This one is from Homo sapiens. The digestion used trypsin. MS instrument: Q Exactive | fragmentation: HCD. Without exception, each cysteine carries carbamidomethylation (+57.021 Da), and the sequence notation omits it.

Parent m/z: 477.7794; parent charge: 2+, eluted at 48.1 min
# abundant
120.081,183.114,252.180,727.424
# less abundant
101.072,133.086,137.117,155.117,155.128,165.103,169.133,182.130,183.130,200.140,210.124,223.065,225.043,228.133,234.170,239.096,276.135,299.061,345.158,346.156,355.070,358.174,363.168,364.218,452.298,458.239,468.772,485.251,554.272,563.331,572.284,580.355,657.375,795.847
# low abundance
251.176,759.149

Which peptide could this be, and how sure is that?
1. QVFQSLPK[Label:13C(6)15N(2)] (prob. 99%)

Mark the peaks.
101.072 (a1) | 120.081 (Imm-F) | 137.117 (y1-H2O) | 155.128 (y1) | 200.140 (a2) | 210.124 (b2-H2O) | 228.133 (b2) | 234.170 (y2-H2O) | 252.180 (y2) | 276.135 (FQ internal) | 345.158 (FQS-H2O internal) | 358.174 (b3-NH3) | 363.168 (FQS internal) | 364.218 (y6²⁺) | 452.298 (y4) | 468.772 (prec-H2O²⁺) | 485.251 (b4-H2O) | 563.331 (y5-NH3) | 572.284 (b5-H2O) | 580.355 (y5) | 727.424 (y6)

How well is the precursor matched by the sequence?
theoretical_mz=477.7786; error=+1.8 ppm.

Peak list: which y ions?
y1, y2, y4, y5 and y6.